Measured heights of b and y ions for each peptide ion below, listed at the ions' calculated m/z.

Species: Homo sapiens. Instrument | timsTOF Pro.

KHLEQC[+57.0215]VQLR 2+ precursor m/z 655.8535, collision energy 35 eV
picco 288.203 int. 999 (y_2+),
picco 1182.605 int. 863 (y_9+),
picco 1045.546 int. 669 (y_8+),
picco 1023.504 int. 601 (b_8+),
picco 932.462 int. 559 (y_7+),
picco 796.377 int. 508 (b_6+),
picco 515.330 int. 305 (y_4+)

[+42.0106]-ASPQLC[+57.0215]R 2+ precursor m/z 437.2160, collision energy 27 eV
picco 576.292 int. 999 (y_4+),
picco 760.377 int. 915 (y_6+),
picco 673.345 int. 684 (y_5+),
picco 448.234 int. 596 (y_3+),
picco 335.150 int. 443 (y_2+)

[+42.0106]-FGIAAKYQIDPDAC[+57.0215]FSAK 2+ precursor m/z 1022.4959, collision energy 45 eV
picco 921.483 int. 999 (b_8+),
picco 305.182 int. 953 (y_3+),
picco 630.361 int. 815 (b_6+),
picco 1010.425 int. 815 (y_9+),
picco 218.150 int. 722 (y_2+),
picco 1034.567 int. 645 (b_9+),
picco 793.424 int. 453 (b_7+),
picco 895.398 int. 423 (y_8+),
picco 1149.594 int. 338 (b_10+),
picco 1361.674 int. 292 (b_12+),
picco 1123.509 int. 192 (y_10+),
picco 683.318 int. 146 (y_6+)

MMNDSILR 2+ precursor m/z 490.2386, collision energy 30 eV
picco 848.429 int. 999 (y_7+),
picco 717.389 int. 772 (y_6+),
picco 488.319 int. 427 (y_4+),
picco 401.287 int. 350 (y_3+),
picco 492.158 int. 266 (b_4+),
picco 603.346 int. 250 (y_5+)

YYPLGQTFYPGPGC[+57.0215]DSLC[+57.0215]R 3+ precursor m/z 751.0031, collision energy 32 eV
picco 559.740 int. 999 (y_10++),
picco 482.702 int. 826 (y_8++),
picco 810.323 int. 621 (y_6+),
picco 823.398 int. 621 (b_7+),
picco 1118.472 int. 527 (y_10+),
picco 964.398 int. 519 (y_8+),
picco 424.187 int. 496 (b_3+),
picco 1021.419 int. 496 (y_9+),
picco 641.271 int. 472 (y_11++),
picco 405.665 int. 456 (y_6++),
picco 537.271 int. 456 (b_4+),
picco 722.351 int. 456 (b_6+),
picco 1133.530 int. 433 (b_9+),
picco 867.345 int. 362 (y_7+),
picco 1529.651 int. 346 (y_13+),
picco 1281.535 int. 322 (y_11+),
picco 962.938 int. 260 (y_17++),
picco 970.467 int. 165 (b_8+),
picco 535.266 int. 71 (y_4+)

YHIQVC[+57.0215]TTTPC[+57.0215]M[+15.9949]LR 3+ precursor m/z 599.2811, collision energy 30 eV
picco 801.371 int. 999 (b_6+),
picco 346.665 int. 838 (y_5++),
picco 595.269 int. 838 (y_4+),
picco 414.214 int. 821 (b_3+),
picco 641.341 int. 745 (b_5+),
picco 793.370 int. 719 (y_6+),
picco 542.272 int. 466 (b_4+),
picco 692.322 int. 212 (y_5+)